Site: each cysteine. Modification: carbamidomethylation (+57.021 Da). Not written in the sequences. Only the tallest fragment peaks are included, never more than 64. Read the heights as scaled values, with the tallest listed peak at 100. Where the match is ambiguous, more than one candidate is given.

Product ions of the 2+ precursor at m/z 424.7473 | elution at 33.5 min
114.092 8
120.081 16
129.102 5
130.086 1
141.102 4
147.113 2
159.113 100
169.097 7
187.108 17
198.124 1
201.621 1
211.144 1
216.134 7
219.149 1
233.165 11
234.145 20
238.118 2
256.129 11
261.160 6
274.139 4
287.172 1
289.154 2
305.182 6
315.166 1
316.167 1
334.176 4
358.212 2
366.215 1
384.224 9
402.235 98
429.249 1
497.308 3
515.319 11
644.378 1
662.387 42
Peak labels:
* 120.081 = imm(F)
* 129.102 = y1-H2O
* 130.086 = y1-NH3
* 147.113 = y1
* 159.113 = a2
* 169.097 = b2-H2O
* 187.108 = b2
* 201.621 = y4^2
* 211.144 = int. LP
* 216.134 = y2-H2O
* 233.165 = int. FL-CO
* 234.145 = y2
* 238.118 = int. PAS-H2O
* 256.129 = int. PAS
* 261.160 = int. FL
* 287.172 = y3-H2O
* 305.182 = y3
* 316.167 = b3-H2O
* 334.176 = b3
* 358.212 = int. FLP
* 384.224 = y4-H2O
* 402.235 = y4
* 429.249 = b4-H2O
* 497.308 = y5-H2O
* 515.319 = y5
* 644.378 = y6-H2O
* 662.387 = y6
Putative peptide: SVFLPASK
Match confidence: almost certain
Runners-up: none close
Mass error: -0.4 ppm
Cleavages seen: 6 of 7
Source protein: Vitamin K-dependent protein Z (PROZ, P22891)
Residues: 23-30
Protein's organism: Homo sapiens
Precursor neutral mass: 847.480 Da
Order taken from the database: S1-V2

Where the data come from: The sample material stems from Homo sapiens. The technique used to fragment the peptides was HCD.